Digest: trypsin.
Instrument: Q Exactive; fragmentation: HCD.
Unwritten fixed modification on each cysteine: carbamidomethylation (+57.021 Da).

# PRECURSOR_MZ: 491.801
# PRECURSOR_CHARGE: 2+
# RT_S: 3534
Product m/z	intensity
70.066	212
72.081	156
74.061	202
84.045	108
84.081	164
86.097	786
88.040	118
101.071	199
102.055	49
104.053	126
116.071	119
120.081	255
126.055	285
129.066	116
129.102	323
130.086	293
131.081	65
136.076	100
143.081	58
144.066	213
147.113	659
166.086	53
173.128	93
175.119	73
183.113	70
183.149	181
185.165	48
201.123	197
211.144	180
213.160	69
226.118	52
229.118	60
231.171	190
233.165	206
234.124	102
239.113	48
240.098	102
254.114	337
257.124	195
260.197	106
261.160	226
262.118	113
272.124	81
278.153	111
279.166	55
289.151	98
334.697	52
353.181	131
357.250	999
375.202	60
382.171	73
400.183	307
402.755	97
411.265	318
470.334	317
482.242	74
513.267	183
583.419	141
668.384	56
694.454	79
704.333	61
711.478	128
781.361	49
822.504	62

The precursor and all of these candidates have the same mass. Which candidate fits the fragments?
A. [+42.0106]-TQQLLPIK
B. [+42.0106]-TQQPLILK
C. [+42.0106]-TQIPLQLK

A. For the b and y ions, the match counts are 10 for A, 7 for B and 5 for C.

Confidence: 99%
Peak annotations:
357.250	y3
86.097	imm L/I
147.113	y1
254.114	b2-H2O
129.102	y1-H2O
470.334	y4
400.183	b3
130.086	y1-NH3
144.066	b1
70.066	imm P
74.061	imm T
101.071	imm Q
257.124	int QQ
513.267	b4
183.149	int LP-CO
211.144	int LP
84.081	imm K-NH3
583.419	y5
711.478	y6
116.071	a1
84.045	imm Q-NH3
260.197	y2
272.124	b2
694.454	y6-NH3
382.171	b3-H2O
822.504	y7-NH3